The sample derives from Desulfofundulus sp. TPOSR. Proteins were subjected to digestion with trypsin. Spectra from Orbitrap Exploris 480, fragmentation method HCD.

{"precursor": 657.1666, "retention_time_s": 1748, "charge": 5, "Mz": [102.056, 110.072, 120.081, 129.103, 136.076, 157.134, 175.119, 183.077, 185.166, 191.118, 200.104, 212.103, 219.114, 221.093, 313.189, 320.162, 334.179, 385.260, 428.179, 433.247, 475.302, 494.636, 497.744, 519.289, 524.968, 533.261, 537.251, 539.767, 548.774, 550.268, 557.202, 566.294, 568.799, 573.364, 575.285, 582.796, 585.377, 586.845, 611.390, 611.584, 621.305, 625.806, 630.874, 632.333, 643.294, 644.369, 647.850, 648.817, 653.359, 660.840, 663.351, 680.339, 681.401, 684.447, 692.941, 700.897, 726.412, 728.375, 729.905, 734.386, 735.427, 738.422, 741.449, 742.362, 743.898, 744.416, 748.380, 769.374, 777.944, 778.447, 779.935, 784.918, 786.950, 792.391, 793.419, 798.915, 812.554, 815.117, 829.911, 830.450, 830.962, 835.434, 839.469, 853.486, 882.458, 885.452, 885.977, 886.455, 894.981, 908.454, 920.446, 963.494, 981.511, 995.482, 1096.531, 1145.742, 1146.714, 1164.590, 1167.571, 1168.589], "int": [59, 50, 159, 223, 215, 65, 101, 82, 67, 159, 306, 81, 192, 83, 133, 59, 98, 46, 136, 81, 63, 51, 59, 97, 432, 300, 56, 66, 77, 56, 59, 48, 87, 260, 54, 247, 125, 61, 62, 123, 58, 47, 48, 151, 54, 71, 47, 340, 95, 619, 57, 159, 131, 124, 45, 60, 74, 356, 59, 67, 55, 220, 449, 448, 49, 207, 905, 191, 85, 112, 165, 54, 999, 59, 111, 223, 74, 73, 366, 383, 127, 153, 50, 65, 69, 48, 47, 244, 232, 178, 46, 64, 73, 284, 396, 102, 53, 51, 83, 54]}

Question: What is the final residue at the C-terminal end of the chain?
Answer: Arginine, i.e. R.

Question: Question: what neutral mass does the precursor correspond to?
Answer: Result 3280.797 Da; calc: (m/z − 1.00728) × 5.

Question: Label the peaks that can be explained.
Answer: [(175.119, "y1 +R"), (385.260, "y3 +IP"), (585.377, "y5 +SI"), (684.447, "y6 +V"), (475.302, "y8++ +HK"), (573.364, "y10++ +PV"), (630.874, "y11++ +D"), (681.401, "y12++ +T"), (738.422, "y13++ +N"), (786.950, "y14++ +P"), (524.968, "y14+++"), (497.744, "b9++"), (533.261, "b10++ +A"), (1164.590, "b11 +V"), (582.796, "b11++"), (632.333, "b12++ +V"), (660.840, "b13++ +G"), (798.915, "b15++ +YL"), (729.905, "y13-NH3++"), (777.944, "y14-H2O++"), (894.981, "b17-H2O++"), (185.166, "a2"), (334.179, "int(GYL)"), (428.179, "int(PNTD)"), (433.247, "int(VGYL)"), (102.056, "imm E"), (110.072, "imm H"), (136.076, "imm Y"), (778.447, "y14-H2O++ M+1")]

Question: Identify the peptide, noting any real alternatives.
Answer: LVSYHEAGHAVVGYLLPNTDPVHKVSIIPR
Conf.: very strong, 99%
Probably co-isolated: FATSDLNDLYR, 2+, precursor 657.82. Ions: b2 219.114, b3 320.162, y4 566.294, y5 680.339, y6 793.419, y7 908.454, y8 995.482, y9 1096.531, y10 1167.571